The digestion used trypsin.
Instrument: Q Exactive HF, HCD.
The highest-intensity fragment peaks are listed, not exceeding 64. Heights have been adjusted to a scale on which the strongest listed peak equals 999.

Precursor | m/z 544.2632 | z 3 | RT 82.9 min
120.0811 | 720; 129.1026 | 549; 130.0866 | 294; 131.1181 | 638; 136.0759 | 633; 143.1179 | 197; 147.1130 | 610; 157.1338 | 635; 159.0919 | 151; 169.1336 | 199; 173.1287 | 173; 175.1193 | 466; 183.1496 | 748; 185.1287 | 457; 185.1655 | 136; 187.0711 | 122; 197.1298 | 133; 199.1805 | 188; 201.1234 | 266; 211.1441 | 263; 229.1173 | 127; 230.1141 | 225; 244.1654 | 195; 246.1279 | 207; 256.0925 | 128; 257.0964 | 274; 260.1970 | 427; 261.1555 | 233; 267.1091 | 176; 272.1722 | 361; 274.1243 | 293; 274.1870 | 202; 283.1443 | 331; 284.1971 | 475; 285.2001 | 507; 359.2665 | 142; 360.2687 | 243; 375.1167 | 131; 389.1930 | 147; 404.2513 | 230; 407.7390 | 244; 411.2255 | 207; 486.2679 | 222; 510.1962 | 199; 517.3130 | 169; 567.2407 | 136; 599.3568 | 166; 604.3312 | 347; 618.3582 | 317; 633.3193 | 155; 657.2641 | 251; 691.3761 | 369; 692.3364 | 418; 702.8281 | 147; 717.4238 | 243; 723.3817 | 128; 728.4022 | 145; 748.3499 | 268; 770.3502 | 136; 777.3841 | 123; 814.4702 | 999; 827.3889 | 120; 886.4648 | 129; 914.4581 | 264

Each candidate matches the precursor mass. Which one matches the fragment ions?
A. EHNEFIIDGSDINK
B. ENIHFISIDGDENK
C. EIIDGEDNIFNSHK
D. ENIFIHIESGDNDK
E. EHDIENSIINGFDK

Choose A, EHNEFIIDGSDINK. Compare the matched b and y ions: 8 for A, 2 for B, 1 for C, 1 for D and 2 for E.

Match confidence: 0.99
Matched peaks:
* 147.11 = y1
* 261.16 = y2
* 633.32 = y6
* 748.35 = y7
* 267.11 = b2
* 510.20 = b4
* 657.26 = b5
* 770.35 = b6
* 129.10 = y1-H2O
* 130.09 = y1-NH3
* 120.08 = immonium F